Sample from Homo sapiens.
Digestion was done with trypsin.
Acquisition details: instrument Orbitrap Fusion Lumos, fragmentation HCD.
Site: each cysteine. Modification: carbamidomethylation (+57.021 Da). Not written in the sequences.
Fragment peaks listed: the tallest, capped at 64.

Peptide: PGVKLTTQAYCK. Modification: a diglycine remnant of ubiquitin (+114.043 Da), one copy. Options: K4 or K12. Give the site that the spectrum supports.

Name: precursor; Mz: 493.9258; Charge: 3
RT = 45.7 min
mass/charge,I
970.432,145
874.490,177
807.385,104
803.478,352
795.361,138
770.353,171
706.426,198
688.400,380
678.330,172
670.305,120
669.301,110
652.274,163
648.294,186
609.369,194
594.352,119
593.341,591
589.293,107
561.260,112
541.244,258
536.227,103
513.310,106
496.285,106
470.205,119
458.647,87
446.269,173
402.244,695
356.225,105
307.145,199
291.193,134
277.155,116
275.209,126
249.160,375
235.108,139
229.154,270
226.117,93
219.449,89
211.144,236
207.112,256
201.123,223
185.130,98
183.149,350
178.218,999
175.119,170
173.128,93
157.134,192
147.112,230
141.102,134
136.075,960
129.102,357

A fit to y1 at 147.112, y2 at 307.145 and b5 at 609.369 is obtained with K4 and not with K12. Answer: K4 (PGVK[GG]LTTQAYCK).

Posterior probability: 99%
Matched peaks: 136.075 = imm Y; 129.102 = y1-H2O; 541.244 = y4; 147.112 = y1; 307.145 = y2; 609.369 = b5; 770.353 = y6; 652.274 = y5-NH3; 470.205 = y3; 669.301 = y5; 496.285 = b4